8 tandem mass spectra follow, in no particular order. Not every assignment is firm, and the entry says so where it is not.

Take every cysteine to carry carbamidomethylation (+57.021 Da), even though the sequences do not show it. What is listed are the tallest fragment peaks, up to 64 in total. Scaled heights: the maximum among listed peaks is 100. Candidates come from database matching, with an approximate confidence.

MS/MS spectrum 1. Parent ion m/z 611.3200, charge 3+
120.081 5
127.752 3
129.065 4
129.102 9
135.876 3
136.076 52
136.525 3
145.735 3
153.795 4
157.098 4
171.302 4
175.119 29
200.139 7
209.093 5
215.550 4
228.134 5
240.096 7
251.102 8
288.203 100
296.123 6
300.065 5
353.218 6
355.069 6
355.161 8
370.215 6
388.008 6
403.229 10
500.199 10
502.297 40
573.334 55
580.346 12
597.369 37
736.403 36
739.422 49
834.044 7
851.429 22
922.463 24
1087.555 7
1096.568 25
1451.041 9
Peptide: KLNIQPSEADYAVDIR
ID confidence: near certain, 99%
Other contenders: none found
Peak assignments:
- 175.12: y1+
- 288.20: y2+
- 403.23: y3+
- 502.30: y4+
- 573.33: y5+
- 736.40: y6+
- 851.43: y7+
- 922.46: y8+
- 597.37: b5+
- 1096.57: b10+
- 580.35: b5-NH3+
- 200.14: internal LN-CO
- 228.13: internal LN
- 500.20: internal PSEAD
- 136.08: Y immonium

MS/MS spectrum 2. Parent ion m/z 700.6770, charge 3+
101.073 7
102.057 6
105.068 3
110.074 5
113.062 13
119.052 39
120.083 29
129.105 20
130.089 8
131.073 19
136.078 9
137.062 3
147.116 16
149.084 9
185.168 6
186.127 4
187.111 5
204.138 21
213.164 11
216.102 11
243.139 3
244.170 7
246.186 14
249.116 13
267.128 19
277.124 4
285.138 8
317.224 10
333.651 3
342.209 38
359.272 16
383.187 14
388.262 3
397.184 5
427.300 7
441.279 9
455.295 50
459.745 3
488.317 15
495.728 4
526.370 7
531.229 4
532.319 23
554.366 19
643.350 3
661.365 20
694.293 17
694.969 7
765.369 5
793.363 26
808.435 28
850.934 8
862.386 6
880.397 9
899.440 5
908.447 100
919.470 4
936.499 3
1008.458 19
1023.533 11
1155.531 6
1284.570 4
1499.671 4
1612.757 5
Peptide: (carb)-LKDSGRDYVSQFEGSALGK
ID confidence: very likely, 90%
Other contenders: none found
Peak assignments:
- 147.12: y1+
- 204.14: y2+
- 317.22: y3+
- 388.26: y4+
- 532.32: y6+
- 661.37: y7+
- 808.44: y8+
- 936.50: y9+
- 1023.53: y10+
- 850.93: y16++
- 908.45: y17++
- 130.09: y1-NH3+
- 186.13: y2-H2O+
- 187.11: y2-NH3+
- 643.35: y7-H2O+
- 919.47: y9-NH3+
- 459.75: y9-H2O++
- 899.44: y17-H2O++
- 129.11: a1+
- 216.10: internal GSA
- 101.07: Q immonium
- 102.06: E immonium
- 120.08: F immonium
- 136.08: Y immonium

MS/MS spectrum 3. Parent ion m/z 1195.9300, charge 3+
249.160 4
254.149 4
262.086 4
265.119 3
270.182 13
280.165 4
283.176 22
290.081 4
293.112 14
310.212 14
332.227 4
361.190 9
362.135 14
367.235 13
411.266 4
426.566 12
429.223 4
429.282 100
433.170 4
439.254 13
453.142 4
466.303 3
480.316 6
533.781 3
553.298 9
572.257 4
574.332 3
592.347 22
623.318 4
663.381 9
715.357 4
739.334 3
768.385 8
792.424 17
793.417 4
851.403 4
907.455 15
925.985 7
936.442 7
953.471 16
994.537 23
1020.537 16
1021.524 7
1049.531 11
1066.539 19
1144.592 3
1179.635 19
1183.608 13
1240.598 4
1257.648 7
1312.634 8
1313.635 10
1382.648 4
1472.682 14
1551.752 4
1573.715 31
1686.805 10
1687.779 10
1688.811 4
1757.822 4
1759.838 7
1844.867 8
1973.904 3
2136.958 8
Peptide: GLVPVLENSQ(deam)GQLIYESAITCEYLDEAYPGKK
ID confidence: toss-up, 45%
Other contenders: GLVPVLENSQGQ(deam)LIYESAITCEYLDEAYPGKK [long shot, 30%]; GLVPVLEN(deam)SQGQLIYESAITCEYLDEAYPGKK [long shot, 15%]; GLVPVLENSQGQLIYESAITCEYLDEAYPGKK with an M+1 precursor [long shot, 10%]
Peak assignments under the best match:
- 332.23: y3+
- 429.28: y4+
- 592.35: y5+
- 663.38: y6+
- 792.42: y7+
- 907.46: y8+
- 1020.54: y9+
- 1183.61: y10+
- 1312.63: y11+
- 1472.68: y12+
- 1573.72: y13+
- 1686.81: y14+
- 1757.82: y15+
- 1844.87: y16+
- 1973.90: y17+
- 2136.96: y18+
- 1382.65: y24++
- 270.18: b3+
- 367.24: b4+
- 466.30: b5+
- 1551.75: y27-H2O++
- 1021.52: b10-NH3+
- 262.09: internal TC
- 265.12: internal YE-CO
- 283.18: internal PGK
- 290.08: internal CE
- 293.11: internal YE
- 310.21: internal LVP
- 439.25: internal PVLE
- 453.14: internal CEY
- 553.30: internal PVLEN
- 1313.64: y11+ iso1

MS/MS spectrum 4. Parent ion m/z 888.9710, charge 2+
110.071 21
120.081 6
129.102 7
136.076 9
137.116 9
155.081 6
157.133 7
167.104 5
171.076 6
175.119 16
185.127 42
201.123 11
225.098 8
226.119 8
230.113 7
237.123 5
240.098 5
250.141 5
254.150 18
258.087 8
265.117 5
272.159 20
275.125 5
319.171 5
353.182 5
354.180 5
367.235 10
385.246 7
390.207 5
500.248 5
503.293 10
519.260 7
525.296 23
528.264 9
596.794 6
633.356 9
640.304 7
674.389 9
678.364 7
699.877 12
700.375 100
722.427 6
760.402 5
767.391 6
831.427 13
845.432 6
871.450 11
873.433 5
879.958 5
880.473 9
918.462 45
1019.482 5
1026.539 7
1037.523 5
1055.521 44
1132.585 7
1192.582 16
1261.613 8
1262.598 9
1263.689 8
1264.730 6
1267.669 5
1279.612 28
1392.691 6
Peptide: LASLLSHHSAQELAGSR
ID confidence: near certain, 99%
Other contenders: none found
Peak assignments:
- 175.12: y1+
- 319.17: y3+
- 390.21: y4+
- 503.29: y5+
- 760.40: y7+
- 831.43: y8+
- 918.46: y9+
- 1055.52: y10+
- 528.26: y10++
- 1192.58: y11+
- 596.79: y11++
- 1279.61: y12+
- 640.30: y12++
- 1392.69: y13+
- 185.13: b2+
- 272.16: b3+
- 385.25: b4+
- 722.43: b7+
- 1037.52: y10-H2O+
- 519.26: y10-H2O++
- 1261.61: y12-H2O+
- 1262.60: y12-NH3+
- 254.15: b3-H2O+
- 367.24: b4-H2O+
- 157.13: a2+
- 879.96: parent-H2O++
- 201.12: internal SL
- 225.10: internal SH
- 275.13: internal HH
- 110.07: H immonium

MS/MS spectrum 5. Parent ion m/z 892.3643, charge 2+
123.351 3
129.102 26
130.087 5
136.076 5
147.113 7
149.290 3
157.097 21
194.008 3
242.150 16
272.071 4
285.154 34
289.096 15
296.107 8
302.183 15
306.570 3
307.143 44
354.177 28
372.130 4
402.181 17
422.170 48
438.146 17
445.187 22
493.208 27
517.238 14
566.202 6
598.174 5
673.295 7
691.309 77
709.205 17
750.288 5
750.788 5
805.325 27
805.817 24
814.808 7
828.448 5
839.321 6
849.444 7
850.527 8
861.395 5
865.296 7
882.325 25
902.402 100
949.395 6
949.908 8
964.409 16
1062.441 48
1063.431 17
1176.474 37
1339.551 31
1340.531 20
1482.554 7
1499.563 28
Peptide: (carb)-LQCYNCPNPTADCK
ID confidence: near certain, 99%
Other contenders: none found
Peak assignments:
- 147.11: y1+
- 307.14: y2+
- 422.17: y3+
- 493.21: y4+
- 691.31: y6+
- 902.40: y8+
- 1062.44: y9+
- 1176.47: y10+
- 1339.55: y11+
- 1499.56: y12+
- 750.29: y12++
- 157.10: b1+
- 285.15: b2+
- 445.19: b3+
- 882.33: b6+
- 130.09: y1-NH3+
- 673.30: y6-H2O+
- 1482.55: y12-NH3+
- 865.30: b6-NH3+
- 129.10: a1+
- 289.10: internal QC
- 438.15: internal CYN
- 566.20: internal QCYN
- 598.17: internal CYNC
- 136.08: Y immonium
- 750.79: y12++ iso1

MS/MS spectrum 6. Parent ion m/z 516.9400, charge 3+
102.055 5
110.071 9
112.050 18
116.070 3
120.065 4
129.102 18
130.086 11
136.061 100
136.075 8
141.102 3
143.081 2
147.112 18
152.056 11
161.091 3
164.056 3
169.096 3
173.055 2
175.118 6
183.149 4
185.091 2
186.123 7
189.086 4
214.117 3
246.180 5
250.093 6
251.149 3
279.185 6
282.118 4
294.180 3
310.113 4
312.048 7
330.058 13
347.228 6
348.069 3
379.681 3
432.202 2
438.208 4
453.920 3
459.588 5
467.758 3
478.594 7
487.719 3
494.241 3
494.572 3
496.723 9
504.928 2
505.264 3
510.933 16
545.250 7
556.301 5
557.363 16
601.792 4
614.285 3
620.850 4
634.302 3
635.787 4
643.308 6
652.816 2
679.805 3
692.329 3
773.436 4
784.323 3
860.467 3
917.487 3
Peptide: N(deam)GHKPPGSSEPITVK
ID confidence: very likely, 90%
Other contenders: none found
Peak assignments:
- 147.11: y1+
- 246.18: y2+
- 347.23: y3+
- 557.36: y5+
- 279.19: y5++
- 773.44: y7+
- 860.47: y8+
- 917.49: y9+
- 556.30: y11++
- 459.59: y13+++
- 478.59: y14+++
- 173.06: b2+
- 310.11: b3+
- 438.21: b4+
- 432.20: b9++
- 496.72: b10++
- 545.25: b11++
- 601.79: b12++
- 129.10: y1-H2O+
- 130.09: y1-NH3+
- 379.68: b8-H2O++
- 487.72: b10-H2O++
- 643.31: b13-H2O++
- 282.12: a3+
- 510.93: parent-H2O+++
- 102.06: E immonium
- 110.07: H immonium

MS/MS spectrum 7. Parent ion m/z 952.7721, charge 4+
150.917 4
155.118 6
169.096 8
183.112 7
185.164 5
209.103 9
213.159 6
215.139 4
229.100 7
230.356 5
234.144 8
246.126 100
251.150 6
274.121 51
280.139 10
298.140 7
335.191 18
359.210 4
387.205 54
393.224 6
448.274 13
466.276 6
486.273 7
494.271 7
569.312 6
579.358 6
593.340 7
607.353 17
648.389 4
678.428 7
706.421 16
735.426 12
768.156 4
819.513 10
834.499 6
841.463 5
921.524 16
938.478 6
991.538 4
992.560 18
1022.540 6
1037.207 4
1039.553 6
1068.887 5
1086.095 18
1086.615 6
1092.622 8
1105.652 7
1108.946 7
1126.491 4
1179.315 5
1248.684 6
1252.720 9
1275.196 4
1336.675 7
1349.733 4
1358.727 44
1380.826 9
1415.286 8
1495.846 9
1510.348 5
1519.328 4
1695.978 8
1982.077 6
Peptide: CLLVTLAAHLPAEFTPAVHASLDKFLASVSTVLTSK
ID confidence: near certain, 99%
Other contenders: none found
Peak assignments:
- 234.14: y2+
- 335.19: y3+
- 448.27: y4+
- 648.39: y6+
- 735.43: y7+
- 834.50: y8+
- 921.52: y9+
- 992.56: y10+
- 1105.65: y11+
- 1252.72: y12+
- 1380.83: y13+
- 1495.85: y14+
- 1695.98: y16+
- 1086.10: y21++
- 1358.73: y26++
- 1415.29: y27++
- 1519.33: y29++
- 274.12: b2+
- 387.21: b3+
- 486.27: b4+
- 1092.62: b10+
- 1349.73: y26-H2O++
- 569.31: b5-H2O+
- 246.13: a2+
- 359.21: a3+
- 169.10: internal PA
- 185.16: internal LV-CO
- 209.10: internal AH
- 213.16: internal LV
- 215.14: internal TL
- 251.15: internal HL
- 280.14: internal AAH
- 298.14: internal PAE
- 393.22: internal LAAH

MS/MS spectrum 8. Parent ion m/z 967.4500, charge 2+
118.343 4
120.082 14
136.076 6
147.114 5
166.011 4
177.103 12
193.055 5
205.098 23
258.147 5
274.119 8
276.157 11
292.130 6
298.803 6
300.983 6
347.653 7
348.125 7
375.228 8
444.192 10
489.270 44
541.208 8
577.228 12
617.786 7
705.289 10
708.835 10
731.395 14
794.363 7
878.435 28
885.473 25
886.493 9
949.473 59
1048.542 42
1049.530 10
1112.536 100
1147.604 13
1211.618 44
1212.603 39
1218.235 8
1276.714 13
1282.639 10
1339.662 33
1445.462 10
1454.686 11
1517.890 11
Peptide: GFSSTDGAVYAM(ox)EINVEK
ID confidence: near certain, 99%
Other contenders: none found
Peak assignments:
- 147.11: y1+
- 276.16: y2+
- 375.23: y3+
- 489.27: y4+
- 731.40: y6+
- 878.44: y7+
- 949.47: y8+
- 1112.54: y9+
- 1211.62: y10+
- 1282.64: y11+
- 1339.66: y12+
- 1454.69: y13+
- 205.10: b2+
- 292.13: b3+
- 258.15: y2-H2O+
- 885.47: y8-CH4SO+
- 1048.54: y9-CH4SO+
- 1147.60: y10-CH4SO+
- 274.12: b3-H2O+
- 577.23: b6-H2O+
- 705.29: b8-H2O+
- 177.10: a2+
- 348.13: internal AM(ox)E
- 120.08: F immonium
- 136.08: Y immonium

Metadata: Sample species: Homo sapiens. The fragments were produced by HCD.